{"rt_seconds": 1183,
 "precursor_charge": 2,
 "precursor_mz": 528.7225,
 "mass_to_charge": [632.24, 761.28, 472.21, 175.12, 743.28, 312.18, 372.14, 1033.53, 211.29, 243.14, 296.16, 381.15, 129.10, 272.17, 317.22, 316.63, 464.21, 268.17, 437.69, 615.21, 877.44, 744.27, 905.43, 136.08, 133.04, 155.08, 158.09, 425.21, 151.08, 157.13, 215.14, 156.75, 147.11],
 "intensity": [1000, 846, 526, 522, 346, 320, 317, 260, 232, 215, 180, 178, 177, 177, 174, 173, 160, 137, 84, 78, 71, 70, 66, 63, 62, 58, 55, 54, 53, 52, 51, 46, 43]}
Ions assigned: 175.12 [y1+]; 312.18 [y2+]; 472.21 [y3+]; 632.24 [y4+]; 316.63 [y4++]; 761.28 [y5+]; 381.15 [y5++]; 437.69 [y6++]; 296.16 [b3+]; 425.21 [b4+]; 158.09 [y1-NH3+]; 615.21 [y4-NH3+]; 743.28 [y5-H2O+]; 372.14 [y5-H2O++]; 155.08 [a2+]; 268.17 [a3+]; 215.14 [int(LE-CO)]; 243.14 [int(LE)]; 133.04 [Imm-C(cam)]
Candidates, best first:
  (pyro)-QALEC(cam)C(cam)HR (confident)
PTMs: cyclisation to pyroglutamate on the N-terminus, carbamidomethylation on C5 and carbamidomethylation on C6
Molecular formula: C41H65N15O14S2
Monoisotopic mass: 1055.4277 Da
Error: +2.6 ppm
Matched intensity: 76%
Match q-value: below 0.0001
Observed mass: 1055.430 Da

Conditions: This sample is of Brucella abortus origin. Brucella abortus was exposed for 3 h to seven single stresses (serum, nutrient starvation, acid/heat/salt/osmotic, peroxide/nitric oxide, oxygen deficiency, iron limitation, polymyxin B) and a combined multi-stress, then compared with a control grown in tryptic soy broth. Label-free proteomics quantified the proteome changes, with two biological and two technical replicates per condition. Enzyme used for proteolysis: trypsin. MS used: Q Exactive.